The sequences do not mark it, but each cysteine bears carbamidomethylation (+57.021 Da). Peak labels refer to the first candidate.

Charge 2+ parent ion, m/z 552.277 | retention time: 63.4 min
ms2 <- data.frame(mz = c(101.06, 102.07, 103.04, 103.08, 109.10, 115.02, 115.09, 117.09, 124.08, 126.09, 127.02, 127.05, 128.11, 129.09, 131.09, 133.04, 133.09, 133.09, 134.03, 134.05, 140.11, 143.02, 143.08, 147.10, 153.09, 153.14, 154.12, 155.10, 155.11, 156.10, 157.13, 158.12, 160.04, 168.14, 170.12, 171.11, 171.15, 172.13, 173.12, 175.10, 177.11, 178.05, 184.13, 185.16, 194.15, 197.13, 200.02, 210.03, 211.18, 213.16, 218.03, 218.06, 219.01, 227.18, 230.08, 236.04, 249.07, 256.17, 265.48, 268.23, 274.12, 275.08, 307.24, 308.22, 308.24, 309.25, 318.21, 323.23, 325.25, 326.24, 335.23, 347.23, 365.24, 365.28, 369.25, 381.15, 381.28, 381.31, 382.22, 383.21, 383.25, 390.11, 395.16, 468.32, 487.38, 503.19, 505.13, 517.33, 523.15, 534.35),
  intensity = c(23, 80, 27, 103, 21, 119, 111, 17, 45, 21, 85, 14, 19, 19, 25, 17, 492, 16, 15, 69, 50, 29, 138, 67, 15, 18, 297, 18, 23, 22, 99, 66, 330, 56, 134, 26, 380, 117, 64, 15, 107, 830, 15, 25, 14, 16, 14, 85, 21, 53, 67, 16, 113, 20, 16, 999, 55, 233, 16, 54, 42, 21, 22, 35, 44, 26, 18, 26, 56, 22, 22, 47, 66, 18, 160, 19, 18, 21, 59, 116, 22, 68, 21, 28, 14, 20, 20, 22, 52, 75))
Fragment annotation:
y1: 134.05
y2: 249.07
y5: 523.15
b1: 143.08
b2: 256.17
b3: 369.25
b4: 468.32
y5-H2O: 505.13
a1: 115.09
imm. C(cam): 133.04
Best candidate: [Carbamyl]-VLLVLCGGDD (40%)
Precursor neutral mass: 1102.539 Da

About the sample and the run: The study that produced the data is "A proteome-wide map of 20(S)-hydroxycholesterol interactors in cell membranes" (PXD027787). Species of origin: Mus musculus. A biotinylated, photoreactive chemoproteomics probe mimicking the osteogenic oxysterol 20(S)-hydroxycholesterol was used to map its protein interactors in membranes of living mouse fibroblasts. Probe pulldowns with competition by 20(S)-hydroxycholesterol and related sterols were quantified by TMT multiplexing or label-free analysis. Biotinylated probe pulldowns from NIH3T3 cell lysates; on-bead reduction, alkylation and trypsin digestion; C18 stage-tip desalting; TMT6/TMT10 labelling or label-free; Orbitrap Eclipse with real-time search and Q Exactive HF. Recorded for this sample: strain: NIH3T3; material: cell lysate; extract: biotinylated 20(S)-hydroxycholesterol probe pulldown. The proteins were cleaved with trypsin. Fragmentation was done with HCD.